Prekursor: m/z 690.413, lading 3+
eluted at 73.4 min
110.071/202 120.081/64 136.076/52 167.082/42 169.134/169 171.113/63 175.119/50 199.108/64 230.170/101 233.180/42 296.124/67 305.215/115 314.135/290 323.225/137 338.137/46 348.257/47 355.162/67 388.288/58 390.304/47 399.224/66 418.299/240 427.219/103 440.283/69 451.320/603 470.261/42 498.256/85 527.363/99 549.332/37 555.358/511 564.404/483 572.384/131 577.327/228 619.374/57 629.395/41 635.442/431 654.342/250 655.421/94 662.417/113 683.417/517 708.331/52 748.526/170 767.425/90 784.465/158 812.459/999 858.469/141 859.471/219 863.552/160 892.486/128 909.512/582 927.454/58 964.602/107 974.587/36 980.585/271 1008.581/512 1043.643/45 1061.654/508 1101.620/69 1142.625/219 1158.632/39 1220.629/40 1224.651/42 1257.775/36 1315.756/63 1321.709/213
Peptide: [+304.2071]-LHQEPVPTDLALK[+304.2071] (confident)
Mods: a TMTpro tag on the N-terminus and a TMTpro tag on K13
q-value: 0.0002
Taxon: Rattus norvegicus
Neutral mass: 2068.217 Da
Fragment matches:
110.071/202[immonium H] 120.081/64[unassigned] 136.076/52[unassigned] 167.082/42[unassigned] 169.134/169[unassigned] 171.113/63[int PT-CO] 175.119/50[unassigned] 199.108/64[int PT] 230.170/101[unassigned] 233.180/42[unassigned] 296.124/67[int PTD-H2O] 305.215/115[tag ion] 314.135/290[int PTD] 323.225/137[unassigned] 338.137/46[unassigned] 348.257/47[unassigned] 355.162/67[int QEP] 388.288/58[unassigned] 390.304/47[a1] 399.224/66[unassigned] 418.299/240[b1] 427.219/103[int PTDL] 440.283/69[unassigned] 451.320/603[y1] 470.261/42[unassigned] 498.256/85[int PTDLA] 527.363/99[a2] 549.332/37[unassigned] 555.358/511[b2] 564.404/483[y2] 572.384/131[unassigned] 577.327/228[unassigned] 619.374/57[unassigned] 629.395/41[y9++] 635.442/431[y3] 654.342/250[unassigned] 655.421/94[a3] 662.417/113[unassigned] 683.417/517[b3] 708.331/52[unassigned] 748.526/170[y4] 767.425/90[unassigned] 784.465/158[a4] 812.459/999[b4] 858.469/141[unassigned] 859.471/219[unassigned] 863.552/160[y5] 892.486/128[b5-NH3] 909.512/582[b5] 927.454/58[unassigned] 964.602/107[y6] 974.587/36[unassigned] 980.585/271[a6] 1008.581/512[b6] 1043.643/45[y7-H2O] 1061.654/508[y7] 1101.620/69[unassigned] 1142.625/219[unassigned] 1158.632/39[unassigned] 1220.629/40[unassigned] 1224.651/42[unassigned] 1257.775/36[y9] 1315.756/63[unassigned] 1321.709/213[b9]

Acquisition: The sample under study is from Rattus norvegicus. Proteins were proteolysed with trypsin. Mass spectrometer used: Q Exactive HF.